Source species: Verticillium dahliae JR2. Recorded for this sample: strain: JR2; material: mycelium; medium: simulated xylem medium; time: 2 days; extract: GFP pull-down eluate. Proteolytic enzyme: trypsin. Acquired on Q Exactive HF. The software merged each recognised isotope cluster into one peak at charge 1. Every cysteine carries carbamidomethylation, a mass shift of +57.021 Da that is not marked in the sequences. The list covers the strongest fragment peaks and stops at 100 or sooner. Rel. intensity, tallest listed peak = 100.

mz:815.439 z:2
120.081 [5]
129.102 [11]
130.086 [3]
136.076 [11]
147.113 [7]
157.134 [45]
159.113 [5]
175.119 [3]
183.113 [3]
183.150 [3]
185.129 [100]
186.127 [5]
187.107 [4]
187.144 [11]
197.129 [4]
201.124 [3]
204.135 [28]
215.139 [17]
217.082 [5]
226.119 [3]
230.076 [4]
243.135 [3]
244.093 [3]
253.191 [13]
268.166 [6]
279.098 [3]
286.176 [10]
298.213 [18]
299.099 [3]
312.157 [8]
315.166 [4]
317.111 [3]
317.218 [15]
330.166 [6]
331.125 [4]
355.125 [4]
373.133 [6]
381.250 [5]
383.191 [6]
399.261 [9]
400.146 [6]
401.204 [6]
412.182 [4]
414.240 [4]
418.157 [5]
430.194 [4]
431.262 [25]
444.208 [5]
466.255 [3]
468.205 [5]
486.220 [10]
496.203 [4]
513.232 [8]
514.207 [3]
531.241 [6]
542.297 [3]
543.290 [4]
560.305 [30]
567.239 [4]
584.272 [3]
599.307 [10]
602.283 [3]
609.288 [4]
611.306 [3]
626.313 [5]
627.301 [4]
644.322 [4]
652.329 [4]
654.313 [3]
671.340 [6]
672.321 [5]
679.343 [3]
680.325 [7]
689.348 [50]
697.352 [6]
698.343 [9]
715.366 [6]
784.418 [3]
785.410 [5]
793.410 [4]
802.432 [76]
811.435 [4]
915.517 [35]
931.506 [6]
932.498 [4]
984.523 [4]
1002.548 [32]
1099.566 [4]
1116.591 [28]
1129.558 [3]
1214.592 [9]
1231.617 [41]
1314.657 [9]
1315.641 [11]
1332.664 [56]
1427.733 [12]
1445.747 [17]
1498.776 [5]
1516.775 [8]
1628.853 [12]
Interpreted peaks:
129.102: y1-H2O
130.086: y1-NH3
147.113: y1
157.134: a2
183.113: int. SI-H2O
185.129: b2
187.107: y2-NH3
187.144: int. LT-CO
197.129: int. LT-H2O
201.124: int. SI
204.135: y2
215.139: int. LT
217.082: int. TD
230.076: int. DN
243.135: int. IE
244.093: int. EN
268.166: int. ALT-H2O
286.176: int. ALT
298.213: b3
299.099: int. DNS-H2O
312.157: int. LTD-H2O
315.166: int. NSI
317.111: int. DNS
317.218: y3
330.166: int. LTD
331.125: int. TDN
355.125: int. EEN-H2O
373.133: int. EEN
381.250: b4-H2O
399.261: b4
401.204: int. ALTD
418.157: int. TDNS
430.194: int. DNSI
431.262: y4
444.208: int. LTDN
486.220: int. IEEN
542.297: y5-H2O
560.305: y5
611.306: b6-NH3
671.340: y6-H2O
672.321: y6-NH3
689.348: y6
697.352: b7-H2O
698.343: b7-NH3
715.366: b7
784.418: y7-H2O
785.410: y7-NH3
802.432: y7
915.517: y8
1002.548: y9
1099.566: y10-NH3
1116.591: y10
1214.592: y11-NH3
1231.617: y11
1314.657: y12-H2O
1315.641: y12-NH3
1332.664: y12
1427.733: y13-H2O
1445.747: y13
1498.776: y14-H2O
1516.775: y14
Match: IALTDNSIIEENLGK (0.99)
Modifications: none
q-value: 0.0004